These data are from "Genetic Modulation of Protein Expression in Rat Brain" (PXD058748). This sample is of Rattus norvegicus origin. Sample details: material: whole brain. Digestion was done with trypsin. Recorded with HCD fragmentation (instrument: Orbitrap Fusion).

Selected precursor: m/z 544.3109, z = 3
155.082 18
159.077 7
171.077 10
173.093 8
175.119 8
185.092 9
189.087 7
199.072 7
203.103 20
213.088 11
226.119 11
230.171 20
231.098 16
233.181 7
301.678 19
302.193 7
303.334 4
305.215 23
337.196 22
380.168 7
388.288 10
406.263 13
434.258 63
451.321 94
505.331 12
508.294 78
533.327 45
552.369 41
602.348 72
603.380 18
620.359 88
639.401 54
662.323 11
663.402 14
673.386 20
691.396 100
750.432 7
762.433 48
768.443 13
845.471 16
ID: [TMTpro]-EVSAATESTK[TMTpro] 99%
PTMs: a TMTpro tag on the N-terminus and a TMTpro tag on K10
Formula: C57[13C]14H121N13[15N]4O25
Intensity explained: 78%
Cleavages seen: 9 of 9
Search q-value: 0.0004
Observed mass: 1629.911 Da
Order taken from the database: none
Marked peaks: {"155.08": "internal AT-H2O", "159.08": "internal SA", "171.08": "internal ST-H2O", "173.09": "internal AT", "189.09": "internal ST", "203.10": "internal TE-CO", "213.09": "internal TE-H2O", "231.10": "internal TE", "305.22": "cleaved tag", "406.26": "a1", "434.26": "b1", "451.32": "y1", "505.33": "a2", "533.33": "b2", "552.37": "y2", "602.35": "b3-H2O", "620.36": "b3", "639.40": "y3", "663.40": "a4", "673.39": "b4-H2O", "691.40": "b4", "750.43": "y4-H2O", "762.43": "b5", "768.44": "y4", "845.47": "b6-H2O"}